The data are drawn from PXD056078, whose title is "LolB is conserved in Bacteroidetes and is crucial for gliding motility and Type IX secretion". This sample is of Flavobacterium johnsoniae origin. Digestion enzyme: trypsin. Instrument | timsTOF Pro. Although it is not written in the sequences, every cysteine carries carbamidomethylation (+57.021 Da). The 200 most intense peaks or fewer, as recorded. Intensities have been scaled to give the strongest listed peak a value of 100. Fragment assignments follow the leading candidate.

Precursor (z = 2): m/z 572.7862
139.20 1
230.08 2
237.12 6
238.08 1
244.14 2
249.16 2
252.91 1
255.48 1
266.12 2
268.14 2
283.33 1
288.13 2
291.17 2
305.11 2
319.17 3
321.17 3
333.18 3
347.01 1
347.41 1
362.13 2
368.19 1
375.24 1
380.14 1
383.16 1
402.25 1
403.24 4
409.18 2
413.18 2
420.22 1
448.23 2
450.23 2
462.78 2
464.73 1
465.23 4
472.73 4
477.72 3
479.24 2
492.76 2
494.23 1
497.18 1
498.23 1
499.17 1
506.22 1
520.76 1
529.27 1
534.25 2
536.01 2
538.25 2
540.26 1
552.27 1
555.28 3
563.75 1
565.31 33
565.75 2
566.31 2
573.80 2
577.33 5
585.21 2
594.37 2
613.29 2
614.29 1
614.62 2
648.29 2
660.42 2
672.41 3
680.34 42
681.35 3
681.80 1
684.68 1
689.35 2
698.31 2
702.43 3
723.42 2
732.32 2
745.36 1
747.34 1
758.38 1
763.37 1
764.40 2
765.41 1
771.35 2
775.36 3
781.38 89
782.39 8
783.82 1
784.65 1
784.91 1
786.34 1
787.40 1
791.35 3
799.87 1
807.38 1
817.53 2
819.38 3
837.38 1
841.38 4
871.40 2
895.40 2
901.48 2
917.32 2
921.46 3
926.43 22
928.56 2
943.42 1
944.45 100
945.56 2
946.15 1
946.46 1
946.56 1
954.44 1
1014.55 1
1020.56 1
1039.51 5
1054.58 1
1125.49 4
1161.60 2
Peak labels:
mz,ion
380.14,YTD internal
402.25,y3+
465.23,b4+
472.73,y7++
506.22,DYLN internal
520.76,y8-NH3++
529.27,y8++
565.31,y4+
566.31,y4+ iso1
680.34,y5+
763.37,y6-H2O+
781.38,y6+
782.39,y6+ iso1
926.43,y7-H2O+
944.45,y7+
1039.51,y8-H2O+
Candidate: SLYTDYLNR
Chance of being right: 0.99
Modifications: none; Elemental formula: C51H77N13O17; Error: +1.6 ppm; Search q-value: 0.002; Observed mass: 1143.558 Da; Residues whose order the peaks leave open: L7-R9